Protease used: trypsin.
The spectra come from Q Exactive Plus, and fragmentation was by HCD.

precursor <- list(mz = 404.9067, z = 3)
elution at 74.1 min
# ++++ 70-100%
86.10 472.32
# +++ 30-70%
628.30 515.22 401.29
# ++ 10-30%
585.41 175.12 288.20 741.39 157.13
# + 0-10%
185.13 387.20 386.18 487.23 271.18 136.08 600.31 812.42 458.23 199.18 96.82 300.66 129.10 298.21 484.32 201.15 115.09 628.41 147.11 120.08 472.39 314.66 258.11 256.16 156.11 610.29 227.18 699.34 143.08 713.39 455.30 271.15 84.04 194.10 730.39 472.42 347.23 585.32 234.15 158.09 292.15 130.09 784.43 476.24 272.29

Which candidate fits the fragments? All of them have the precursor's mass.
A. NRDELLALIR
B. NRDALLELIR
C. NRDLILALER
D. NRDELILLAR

A, i.e. NRDELLALIR. The number of matched b and y ions is 14 for A, 7 for B, 3 for C and 10 for D.

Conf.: very high, 99%
Annotation: {"86.10": "immonium L/I", "472.32": "y4", "628.30": "b5", "515.22": "b4", "401.29": "y3", "585.41": "y5", "175.12": "y1", "288.20": "y2", "741.39": "b6", "157.13": "int. LA-CO", "185.13": "int. LA", "386.18": "b3", "487.23": "a4", "271.18": "y2-NH3", "600.31": "a5", "812.42": "b7", "199.18": "int. LL-CO", "298.21": "int. LLA", "201.15": "y3²⁺", "314.66": "b5²⁺", "258.11": "b4²⁺", "610.29": "b5-H2O", "227.18": "int. LL", "713.39": "a6", "455.30": "y4-NH3", "271.15": "b2", "84.04": "immonium E-H2O", "158.09": "y1-NH3", "784.43": "a7"}